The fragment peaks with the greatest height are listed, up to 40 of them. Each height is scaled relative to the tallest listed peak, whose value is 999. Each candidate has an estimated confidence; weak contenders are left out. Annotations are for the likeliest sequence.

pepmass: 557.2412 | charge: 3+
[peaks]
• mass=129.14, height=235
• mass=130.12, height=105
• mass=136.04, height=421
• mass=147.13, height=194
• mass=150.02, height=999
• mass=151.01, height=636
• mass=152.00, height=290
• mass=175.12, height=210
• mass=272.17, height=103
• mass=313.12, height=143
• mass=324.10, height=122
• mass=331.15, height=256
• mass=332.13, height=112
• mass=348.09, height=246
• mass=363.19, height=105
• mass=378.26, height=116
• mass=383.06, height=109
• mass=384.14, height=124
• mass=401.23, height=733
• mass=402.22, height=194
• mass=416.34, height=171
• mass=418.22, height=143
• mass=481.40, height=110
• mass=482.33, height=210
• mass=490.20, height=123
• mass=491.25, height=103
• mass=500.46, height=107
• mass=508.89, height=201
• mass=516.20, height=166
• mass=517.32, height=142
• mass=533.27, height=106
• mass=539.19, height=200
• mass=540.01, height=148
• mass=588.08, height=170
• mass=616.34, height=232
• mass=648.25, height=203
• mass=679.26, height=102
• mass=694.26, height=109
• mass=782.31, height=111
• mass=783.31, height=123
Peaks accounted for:
a1 or y1-H2O 129.14
y1 147.13
y3-H2O 313.12
b2 324.10
y3 331.15
y4-NH3 401.23
y4-NH3 13C 402.22
y4 418.22
b4-H2O 490.20
y5-NH3 516.20
y5 533.27
y6 648.25
b6 694.26
Candidate sequences: {"RS[Phospho]PSADQSLDDSPSK": "90%", "RSPS[Phospho]ADQSLDDSPSK": "10%"}
The fragments leave the site open.
Modifications: phosphorylation on S2
Backbone bonds with an ion: 7 of 14
Protein match: Potassium voltage-gated channel subfamily KQT member 2 (Kcnq2, Q9Z351)
Position in protein: 437-451
Observed mass: 1668.702 Da

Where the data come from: This one is from Mus musculus. The instrument used was Orbitrap Fusion Lumos. The fragment scans are low resolution (about ±0.5 m/z).